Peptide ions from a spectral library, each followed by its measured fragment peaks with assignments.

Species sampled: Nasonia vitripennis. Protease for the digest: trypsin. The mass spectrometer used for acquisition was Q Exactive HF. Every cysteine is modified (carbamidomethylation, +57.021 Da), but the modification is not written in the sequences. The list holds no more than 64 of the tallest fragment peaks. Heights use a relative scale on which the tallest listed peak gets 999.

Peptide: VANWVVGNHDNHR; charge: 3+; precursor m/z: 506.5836
110.072(863) H immonium
120.081(121)
129.102(999)
130.065(89)
130.086(185)
136.076(262)
143.118(222) a2
147.113(299)
159.091(90) W immonium
171.113(160) b2
175.118(205) y1
185.128(65)
193.097(257)
201.123(68)
218.149(109)
230.149(79)
239.113(74)
273.134(99)
286.154(62)
301.128(107)
340.138(143)
341.685(105)
358.150(121)
372.662(64)
373.684(105)
400.194(73) int. NWV
414.183(109)
418.991(72)
419.993(213)
420.992(259)
425.185(111) y7 2+
426.217(115) y3
433.199(114)
441.192(84)
457.250(103)
462.271(163)
474.720(196) y8 2+
497.311(97)
497.815(128)
498.305(78)
501.248(78)
524.256(152) y9 2+
528.709(61)
541.245(79) y4
545.306(84)
548.773(122)
552.229(81)
561.260(65)
570.333(209)
580.764(116)
609.292(69)
617.299(201) y10 2+
617.793(109)
674.316(80) y11 2+
683.422(311)
690.311(138)
709.833(102) y12 2+
772.319(114)
782.489(446)
827.362(83)
849.366(224) y7
883.535(549)
948.436(180) y8
1047.500(61) y9
Certainty: almost certain

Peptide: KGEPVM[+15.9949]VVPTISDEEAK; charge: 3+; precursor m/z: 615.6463
129.102(166) y1-H2O
130.086(28) y1-NH3
136.075(20)
147.113(70) y1
171.113(29) int. PT-CO
171.149(28)
175.119(28)
181.096(29) int. PT-H2O
199.108(26) int. PT
218.150(54) y2
223.155(47)
251.150(45)
253.092(60)
260.197(47)
315.166(27) b3
329.664(494) b6 2+
338.182(50)
344.165(18) int. PVM[+15.9949]
347.189(19) y3
362.180(18)
379.197(62) b7 2+
461.281(22)
474.328(19)
476.235(74) y4
493.279(21) b5-H2O
495.241(163) y9 2+
511.287(228) b5
590.325(47)
594.320(64) b6-CH4SO
606.326(20)
607.314(20)
658.322(396) b6
678.294(192) y6
689.389(43)
693.390(81) b7-CH4SO
729.389(68)
755.359(21)
757.390(599) b7
772.333(64)
781.402(17)
791.378(118) y7
792.469(24)
801.899(79)
802.398(98)
804.416(60)
819.403(29)
824.458(77)
843.366(49)
856.453(183) b8
858.445(88)
865.945(74)
866.448(90)
878.434(23)
888.453(59)
892.425(83) y8
902.404(59)
927.474(47)
969.495(59)
971.471(140) y9-H2O
972.461(54)
988.504(23)
989.477(999) y9
1055.564(19)
1155.592(26)
Certainty: almost certain